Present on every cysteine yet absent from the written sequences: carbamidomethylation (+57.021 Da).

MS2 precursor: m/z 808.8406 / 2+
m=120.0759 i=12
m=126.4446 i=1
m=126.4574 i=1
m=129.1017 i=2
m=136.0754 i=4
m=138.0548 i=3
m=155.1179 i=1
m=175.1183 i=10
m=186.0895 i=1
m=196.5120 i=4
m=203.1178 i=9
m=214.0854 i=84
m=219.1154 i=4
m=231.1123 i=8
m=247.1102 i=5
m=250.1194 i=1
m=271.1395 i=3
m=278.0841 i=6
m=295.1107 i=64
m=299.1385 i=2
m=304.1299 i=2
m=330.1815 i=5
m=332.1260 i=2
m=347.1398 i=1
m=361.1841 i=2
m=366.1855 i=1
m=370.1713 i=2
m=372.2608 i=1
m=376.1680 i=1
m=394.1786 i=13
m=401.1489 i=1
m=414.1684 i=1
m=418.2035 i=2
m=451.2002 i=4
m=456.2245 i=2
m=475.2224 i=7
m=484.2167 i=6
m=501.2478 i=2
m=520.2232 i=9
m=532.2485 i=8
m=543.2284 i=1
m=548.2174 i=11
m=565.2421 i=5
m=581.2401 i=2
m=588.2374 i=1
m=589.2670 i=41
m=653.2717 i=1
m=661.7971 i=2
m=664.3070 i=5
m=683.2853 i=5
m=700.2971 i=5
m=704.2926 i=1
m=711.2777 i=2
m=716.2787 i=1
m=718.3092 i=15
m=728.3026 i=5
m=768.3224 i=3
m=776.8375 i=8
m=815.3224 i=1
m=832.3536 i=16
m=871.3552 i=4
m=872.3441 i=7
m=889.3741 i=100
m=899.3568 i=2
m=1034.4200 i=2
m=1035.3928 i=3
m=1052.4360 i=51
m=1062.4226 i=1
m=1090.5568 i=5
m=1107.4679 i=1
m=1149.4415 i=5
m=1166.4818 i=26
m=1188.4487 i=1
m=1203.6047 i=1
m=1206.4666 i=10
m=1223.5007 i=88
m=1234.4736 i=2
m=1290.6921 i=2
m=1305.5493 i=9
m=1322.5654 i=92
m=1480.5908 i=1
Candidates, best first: {"FM[Oxidation]VGNYGNEGGGGGER": "99%"}
Precursor mass error: -1.2 ppm | Cleavages seen: 13 of 15 | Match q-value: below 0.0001 | Source protein: Alpha-glucosidase (SMACR_02134, A0A8S8ZR24) | Taxon: Sordaria macrospora | Observed mass: 1615.667 Da | Stretches of unproven order: F1-M2, G14-E15
Annotated peaks: 175.1183 is y1+; 361.1841 is y3+; 418.2035 is y4+; 475.2224 is y5+; 532.2485 is y6+; 589.2670 is y7+; 718.3092 is y8+; 832.3536 is y9+; 889.3741 is y10+; 1052.4360 is y11+; 1166.4818 is y12+; 1223.5007 is y13+; 1322.5654 is y14+; 295.1107 is b2+; 394.1786 is b3+; 451.2002 is b4+; 565.2421 is b5+; 728.3026 is b6+; 700.2971 is y8-H2O+; 815.3224 is y9-NH3+; 871.3552 is y10-H2O+; 872.3441 is y10-NH3+; 1034.4200 is y11-H2O+; 1206.4666 is y13-NH3+; 1305.5493 is y14-NH3+; 653.2717 is y14-NH3++; 231.1123 is b2-CH4SO+; 330.1815 is b3-CH4SO+; 376.1680 is b3-H2O+; 501.2478 is b5-CH4SO+; 548.2174 is b5-NH3+; 664.3070 is b6-CH4SO+; 711.2777 is b6-NH3+; 366.1855 is a3+; 776.8375 is parent-CH4SO++; 219.1154 is internal M[Oxidation]V-CO; 247.1102 is internal M[Oxidation]V; 271.1395 is internal VGN; 304.1299 is internal M[Oxidation]VG; 136.0754 is Y immonium

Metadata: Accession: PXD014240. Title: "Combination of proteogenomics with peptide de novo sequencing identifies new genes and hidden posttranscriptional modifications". Sample organism: Sordaria macrospora. The sample: strain: R19027 (wild type); genotype: wild type; genome: PRJNA391581; material: mycelium; time: 7 days; medium: BMM liquid medium; method: trypsin digestion, pH 8. Cleavage enzyme: trypsin.